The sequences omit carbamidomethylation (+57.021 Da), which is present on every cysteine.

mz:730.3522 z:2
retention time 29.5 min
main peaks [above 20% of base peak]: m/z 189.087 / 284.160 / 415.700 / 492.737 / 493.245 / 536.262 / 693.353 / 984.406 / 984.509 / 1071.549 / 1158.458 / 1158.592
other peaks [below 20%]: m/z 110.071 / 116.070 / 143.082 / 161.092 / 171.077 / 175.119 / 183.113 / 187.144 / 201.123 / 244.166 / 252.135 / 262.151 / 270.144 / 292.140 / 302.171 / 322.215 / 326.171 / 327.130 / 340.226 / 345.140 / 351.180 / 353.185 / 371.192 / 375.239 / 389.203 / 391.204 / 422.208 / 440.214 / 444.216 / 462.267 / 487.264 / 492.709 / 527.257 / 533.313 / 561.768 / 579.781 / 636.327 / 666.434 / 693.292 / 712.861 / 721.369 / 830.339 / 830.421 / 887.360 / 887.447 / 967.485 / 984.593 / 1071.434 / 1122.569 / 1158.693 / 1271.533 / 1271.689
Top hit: STISSPGHCASLSR
Estimated probability: 99%
Modified residues: only the fixed ones; Chemical formula: C58H98N20O22S; Precursor mass error: +0.9 ppm; Intensity explained: 34%; Bonds covered: 10 of 13; Taxon: Homo sapiens; Precursor neutral mass: 1458.690 Da; Order not fixed by the main ion series: S1-T2, H8-A10
Fragment matches:
ion	m/z
y1	175.119
y2	262.151
y3	375.239
y4	462.267
y7^2	415.700
y8^2	444.216
y9^2	492.737
b2	189.087
b3	302.171
b4	389.203
b2-H2O	171.077
b3-H2O	284.160
b4-H2O	371.192
a2	161.092
internal-PGH	292.140
immonium H	110.071

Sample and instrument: The sample comes from Homo sapiens. Sample conditions: clinical group: histologically normal; time: adult; material: pancreas; extract: SDS-PAGE gel protein fractionation; method: gel fractionation, LTQ Orbitrap Elite; fraction: 22. Method used for fragmentation: HCD.